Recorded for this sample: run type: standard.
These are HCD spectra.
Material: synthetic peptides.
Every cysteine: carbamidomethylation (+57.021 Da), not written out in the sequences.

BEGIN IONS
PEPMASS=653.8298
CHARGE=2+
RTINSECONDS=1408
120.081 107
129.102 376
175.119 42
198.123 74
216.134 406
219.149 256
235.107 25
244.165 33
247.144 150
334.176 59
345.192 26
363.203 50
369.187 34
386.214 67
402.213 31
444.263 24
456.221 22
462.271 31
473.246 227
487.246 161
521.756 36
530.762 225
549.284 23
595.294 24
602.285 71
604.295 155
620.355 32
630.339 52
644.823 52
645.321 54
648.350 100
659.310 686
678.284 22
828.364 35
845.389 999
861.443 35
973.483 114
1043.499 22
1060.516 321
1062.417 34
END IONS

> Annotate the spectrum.
- immonium F, 120.081
- y1, 175.119
- SK-H2O internal, 198.123
- SK internal, 216.134
- a2, 219.149
- FS internal, 235.107
- b2, 247.144
- b3, 334.176
- FSK-H2O internal, 345.192
- FSK internal, 363.203
- y3-NH3, 369.187
- y3, 386.214
- SKW internal, 402.213
- b4-H2O, 444.263
- y4-NH3, 456.221
- b4, 462.271
- y4, 473.246
- y8++, 487.246
- y9-H2O++, 521.756
- y9++, 530.762
- FSKW internal, 549.284
- y10-H2O++, 595.294
- y5, 602.285
- y10++, 604.295
- a5, 620.355
- b5-H2O, 630.339
- precursor-H2O++, 644.823
- precursor-NH3++, 645.321
- b5, 648.350
- y6, 659.310
- y7-NH3, 828.364
- y7, 845.389
- y8, 973.483
- y9-NH3, 1043.499
- y9, 1060.516

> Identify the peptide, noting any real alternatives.
VFSKWGESPNR
Probability correct: 0.99

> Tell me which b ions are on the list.
b2, b3, b4 and b5.